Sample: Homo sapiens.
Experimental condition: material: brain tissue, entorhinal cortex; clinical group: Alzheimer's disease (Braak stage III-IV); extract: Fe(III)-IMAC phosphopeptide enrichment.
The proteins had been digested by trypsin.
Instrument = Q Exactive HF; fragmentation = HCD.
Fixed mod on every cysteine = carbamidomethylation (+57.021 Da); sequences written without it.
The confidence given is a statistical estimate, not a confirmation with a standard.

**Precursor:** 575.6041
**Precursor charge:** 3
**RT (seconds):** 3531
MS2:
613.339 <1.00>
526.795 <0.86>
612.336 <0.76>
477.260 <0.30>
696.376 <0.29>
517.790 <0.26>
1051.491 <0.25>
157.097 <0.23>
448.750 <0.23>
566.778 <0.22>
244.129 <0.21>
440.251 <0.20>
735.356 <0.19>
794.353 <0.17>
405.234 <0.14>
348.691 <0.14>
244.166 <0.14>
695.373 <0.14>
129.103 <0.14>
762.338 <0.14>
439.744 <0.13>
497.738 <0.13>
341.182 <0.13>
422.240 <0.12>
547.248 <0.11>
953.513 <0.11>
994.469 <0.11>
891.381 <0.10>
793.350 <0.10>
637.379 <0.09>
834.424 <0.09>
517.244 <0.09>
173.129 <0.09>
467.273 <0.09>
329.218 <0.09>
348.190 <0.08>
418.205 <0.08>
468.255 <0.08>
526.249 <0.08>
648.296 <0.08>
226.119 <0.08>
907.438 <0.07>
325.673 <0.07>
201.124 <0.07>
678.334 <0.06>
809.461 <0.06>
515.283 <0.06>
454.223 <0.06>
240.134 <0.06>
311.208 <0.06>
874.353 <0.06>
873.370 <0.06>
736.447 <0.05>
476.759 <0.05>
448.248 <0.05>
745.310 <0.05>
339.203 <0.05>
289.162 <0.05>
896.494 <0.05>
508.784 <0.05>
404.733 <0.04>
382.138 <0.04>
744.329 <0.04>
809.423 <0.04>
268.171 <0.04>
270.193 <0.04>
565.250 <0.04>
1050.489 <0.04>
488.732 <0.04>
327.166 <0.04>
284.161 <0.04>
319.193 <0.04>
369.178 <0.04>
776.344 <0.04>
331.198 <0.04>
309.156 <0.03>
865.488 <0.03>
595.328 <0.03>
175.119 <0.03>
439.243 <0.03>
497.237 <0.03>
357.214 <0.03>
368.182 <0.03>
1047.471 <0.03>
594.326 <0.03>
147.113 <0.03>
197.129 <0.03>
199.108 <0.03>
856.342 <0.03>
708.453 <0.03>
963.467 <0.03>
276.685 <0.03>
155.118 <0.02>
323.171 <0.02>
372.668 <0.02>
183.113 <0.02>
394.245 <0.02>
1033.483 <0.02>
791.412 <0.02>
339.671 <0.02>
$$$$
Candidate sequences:
* RLS[Phospho]QIGVENTEENR (confident, 99%)
Theoretical neutral mass: 1723.7890 Da
Protein: Fructose-bisphosphate aldolase C (ALDOC, P09972)
Species: Homo sapiens
Peak labels:
mz,ion
175.12,y1 +R
289.16,y2 +N
418.21,y3 +E
547.25,y4 +E
648.30,y5 +T
762.34,y6 +N
891.38,y7 +E
1047.47,y9 +GV
270.19,b2 +RL
565.25,b4 +S[Phospho]Q
678.33,b5 +I
339.67,b5(2+)
735.36,b6 +G
368.18,b6(2+)
834.42,b7 +V
963.47,b8 +E
744.33,y6-H2O
745.31,y6-NH3
372.67,y6-H2O(2+)
873.37,y7-H2O
874.35,y7-NH3
776.34,y13-NH3(2+)
467.27,b4-H3PO4
637.38,b6-H3PO4
319.19,b6-H3PO4(2+)
736.45,b7-H3PO4
865.49,b8-H3PO4